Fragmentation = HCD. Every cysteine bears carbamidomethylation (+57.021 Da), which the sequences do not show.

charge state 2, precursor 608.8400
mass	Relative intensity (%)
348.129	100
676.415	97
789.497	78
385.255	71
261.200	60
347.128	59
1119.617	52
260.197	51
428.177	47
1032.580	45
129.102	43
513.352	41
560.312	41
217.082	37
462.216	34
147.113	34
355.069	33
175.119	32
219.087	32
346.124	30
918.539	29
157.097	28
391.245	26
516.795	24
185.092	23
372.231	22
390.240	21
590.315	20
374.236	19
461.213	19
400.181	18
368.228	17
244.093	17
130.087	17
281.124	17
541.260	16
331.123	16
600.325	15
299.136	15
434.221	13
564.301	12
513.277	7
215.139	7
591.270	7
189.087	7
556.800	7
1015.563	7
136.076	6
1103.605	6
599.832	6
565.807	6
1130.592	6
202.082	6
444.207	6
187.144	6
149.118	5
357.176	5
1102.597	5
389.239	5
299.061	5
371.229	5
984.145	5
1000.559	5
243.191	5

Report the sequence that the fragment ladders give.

At charge 2+, a precursor m/z of 608.8400 gives a neutral mass of 1215.665 Da.

y ions in order from the C-terminus, measured from water plus a proton (19.018):
y1 175.119: +156.101 = R
y3 385.255: +210.136 = a gap that may be L/I + P (this step gives no order)
y4 513.352: +128.097 = K
y5 676.415: +163.063 = Y
y6 789.497: +113.082 = L/I
y7 918.539: +129.042 = E
y8 1032.580: +114.041 = N
y9 1119.617: +87.037 = S
What is left from the last y ion to MH+: 97.06 = P

The b ladder begins at 1.007 (a proton) and is read from the N-terminus:
b2 185.092: +184.085 = a gap that may be P + S (this step gives no order)
b3 299.136: +114.044 = N
b4 428.177: +129.041 = E
b5 541.260: +113.083 = L/I

So far the sequence reads PSNELYK<gap 210.136>R, with masses in place of the unread parts. Read L as L or I.

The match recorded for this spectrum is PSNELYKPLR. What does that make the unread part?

PL accounts for the 210.136 gap (calc. 210.137).
Calculated mass 1215.661 Da; observed 1215.665 Da.

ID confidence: secure
Marked peaks:
- 136.076: immonium Y
- 157.097: a2
- 175.119: y1
- 185.092: b2
- 202.082: internal SN
- 244.093: internal NE
- 281.124: b3-H2O
- 299.136: b3
- 331.123: internal SNE
- 357.176: internal NEL
- 368.228: y3-NH3
- 385.255: y3
- 400.181: a4
- 428.177: b4
- 444.207: internal SNEL
- 513.352: y4
- 516.795: y8^2+
- 541.260: b5
- 560.312: y9^2+
- 599.832: precursor-H2O^2+
- 600.325: precursor-NH3^2+
- 676.415: y5
- 789.497: y6
- 918.539: y7
- 1015.563: y8-NH3
- 1032.580: y8
- 1102.597: y9-NH3
- 1103.605: y9-NH3 isotope
- 1119.617: y9